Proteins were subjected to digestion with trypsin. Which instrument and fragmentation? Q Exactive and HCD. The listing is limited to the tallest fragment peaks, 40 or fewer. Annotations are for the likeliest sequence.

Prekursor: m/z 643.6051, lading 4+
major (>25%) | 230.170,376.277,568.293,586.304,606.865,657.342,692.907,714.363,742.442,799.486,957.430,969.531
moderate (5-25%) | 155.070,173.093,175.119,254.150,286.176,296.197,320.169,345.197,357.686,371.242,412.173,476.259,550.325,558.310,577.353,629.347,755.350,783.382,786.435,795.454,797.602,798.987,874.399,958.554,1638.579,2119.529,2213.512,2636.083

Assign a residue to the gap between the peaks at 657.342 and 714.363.
The peaks are 57.021 apart, matching glycine (G) with residue mass 57.021.

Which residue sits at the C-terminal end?
Arginine, R.

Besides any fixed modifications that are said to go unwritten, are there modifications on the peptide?
Yes, this peptide carries a TMT 6/10/11-plex tag on the N-terminus and carbamidomethylation on C7.

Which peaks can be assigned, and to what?
* 175.119 = y1 +R
* 371.242 = y3 +PV
* 786.435 = y7
* 550.325 = y10^2+ +LSL
* 606.865 = y11^2+ +L
* 692.907 = y13^2+ +TA
* 742.442 = y14^2+ +V
* 798.987 = y15^2+ +I
* 345.197 = b1 +[+229.1629]-D
* 586.304 = b4 +GPS
* 657.342 = b5 +A
* 714.363 = b6 +G
* 874.399 = b7 +C[+57.0215]
* 969.531 = y9-NH3
* 568.293 = b4-H2O
* 957.430 = b8-H2O
* 558.310 = a4
* 629.347 = a5
* 173.093 = TA internal
* 286.176 = TAL internal
* 230.170 = whole tag

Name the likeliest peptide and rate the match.
[+229.1629]-DGPSAGC[+57.0215]TIVTALLSLAMGRPVR (99%)

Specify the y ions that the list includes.
y1, y3, y7, y10, y11, y13, y14 and y15.

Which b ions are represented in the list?
b1, b4, b5, b6 and b7.

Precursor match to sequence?
With a calculated m/z of 643.6042, the error comes to +1.5 ppm.

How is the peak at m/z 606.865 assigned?
m/z 606.865 corresponds to y11^2+, i.e. the last 11 residues (LLSLAMGRPVR), charge 2+.